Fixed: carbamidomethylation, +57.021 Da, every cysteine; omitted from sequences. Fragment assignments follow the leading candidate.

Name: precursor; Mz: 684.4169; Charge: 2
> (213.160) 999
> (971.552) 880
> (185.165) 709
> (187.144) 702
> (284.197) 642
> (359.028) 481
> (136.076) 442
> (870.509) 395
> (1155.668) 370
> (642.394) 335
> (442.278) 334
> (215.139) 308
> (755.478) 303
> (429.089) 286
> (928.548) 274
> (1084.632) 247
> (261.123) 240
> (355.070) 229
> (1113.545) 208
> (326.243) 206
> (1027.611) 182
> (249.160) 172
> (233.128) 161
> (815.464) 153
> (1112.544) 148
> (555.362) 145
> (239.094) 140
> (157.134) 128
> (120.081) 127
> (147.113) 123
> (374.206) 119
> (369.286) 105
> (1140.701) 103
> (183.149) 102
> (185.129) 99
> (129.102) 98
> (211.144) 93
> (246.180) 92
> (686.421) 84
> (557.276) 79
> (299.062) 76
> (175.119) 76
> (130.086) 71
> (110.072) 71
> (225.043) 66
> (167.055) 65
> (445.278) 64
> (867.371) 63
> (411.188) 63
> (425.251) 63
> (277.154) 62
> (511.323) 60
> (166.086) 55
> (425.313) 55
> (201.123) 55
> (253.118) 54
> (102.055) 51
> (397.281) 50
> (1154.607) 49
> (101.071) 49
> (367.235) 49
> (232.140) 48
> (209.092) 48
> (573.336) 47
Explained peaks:
mz,ion
213.160,b2
971.552,y9
185.165,a2
187.144,internal IT-CO
284.197,b3
870.509,y8
1155.668,y11
642.394,y6
442.278,y4
215.139,internal IT
755.478,y7
1084.632,y10
555.362,y5
157.134,internal LA-CO
369.286,a4
183.149,internal LP-CO
185.129,internal LA
211.144,internal LP
175.119,y1
425.251,y4-NH3
201.123,internal LS
397.281,b4
232.140,y2
First choice: VLAITDLSLPLGR (firm, 99%)
Mods: none
Elemental formula: C62H110N16O18
Monoisotopic mass: 1366.8184 Da
Intensity explained: 58%
Protein: Mediator of RNA polymerase II transcription subunit 24 (MED24, O75448)
Taxon: Homo sapiens
Measured neutral mass: 1366.819 Da
Order not shown by the fragments: V1-L2, P10-L11

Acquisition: Taxon: Homo sapiens. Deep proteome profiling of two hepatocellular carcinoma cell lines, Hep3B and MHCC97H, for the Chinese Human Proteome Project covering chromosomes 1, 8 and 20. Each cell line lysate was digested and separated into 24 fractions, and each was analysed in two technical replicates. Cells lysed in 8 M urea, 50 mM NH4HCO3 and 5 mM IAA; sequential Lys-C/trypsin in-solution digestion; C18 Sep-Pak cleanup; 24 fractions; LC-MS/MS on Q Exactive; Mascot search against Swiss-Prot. The sample: run type: fraction series; strain: MHCC97H; material: cells; health: hepatocellular carcinoma; method: Q Exactive, data-dependent LC-MS/MS; fraction: fraction 18. The technique used to fragment the peptides was HCD.